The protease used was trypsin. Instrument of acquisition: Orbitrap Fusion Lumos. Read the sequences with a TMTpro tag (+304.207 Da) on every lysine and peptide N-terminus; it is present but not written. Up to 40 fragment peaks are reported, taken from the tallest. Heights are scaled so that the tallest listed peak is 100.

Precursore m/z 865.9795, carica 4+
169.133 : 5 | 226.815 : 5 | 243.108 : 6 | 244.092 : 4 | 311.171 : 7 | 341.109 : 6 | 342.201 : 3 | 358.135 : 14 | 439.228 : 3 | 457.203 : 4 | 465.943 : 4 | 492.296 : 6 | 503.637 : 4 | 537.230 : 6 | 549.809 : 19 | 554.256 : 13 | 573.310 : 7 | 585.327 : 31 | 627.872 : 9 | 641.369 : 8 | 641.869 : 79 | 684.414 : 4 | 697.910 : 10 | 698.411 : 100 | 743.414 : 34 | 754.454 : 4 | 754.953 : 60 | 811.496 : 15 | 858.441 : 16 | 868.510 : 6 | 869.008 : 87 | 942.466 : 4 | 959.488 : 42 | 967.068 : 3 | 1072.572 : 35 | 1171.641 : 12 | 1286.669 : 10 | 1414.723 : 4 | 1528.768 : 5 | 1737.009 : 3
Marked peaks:
mz,ion
243.108,int NQ
244.092,int QD
311.171,int PVN
342.201,int ILD
358.135,int NQD
439.228,int PVNQ
457.203,int VNQD
492.296,b3++
549.809,b4++
554.256,int PVNQD
573.310,y5
585.327,b5++
641.869,b6++
698.411,b7++
743.414,y7
754.953,b8++
811.496,b9++
858.441,y8
869.008,b10++
942.466,y9-NH3
959.488,y9
967.068,b12++
1072.572,y10
1171.641,y11
1286.669,y12
1414.723,y13
1528.768,y14
1737.009,b10
Hits:
1. MKDDAIIILDPVNQDVITDGLNNGIR - 0.99
Monoisotopic mass: 3459.8892 Da | Intensity explained: 90% | Backbone bonds with an ion: 17 of 25 | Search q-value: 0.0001 | Order not fixed by the main ion series: M1-D3, P11-V12, G20-L21, N22-R26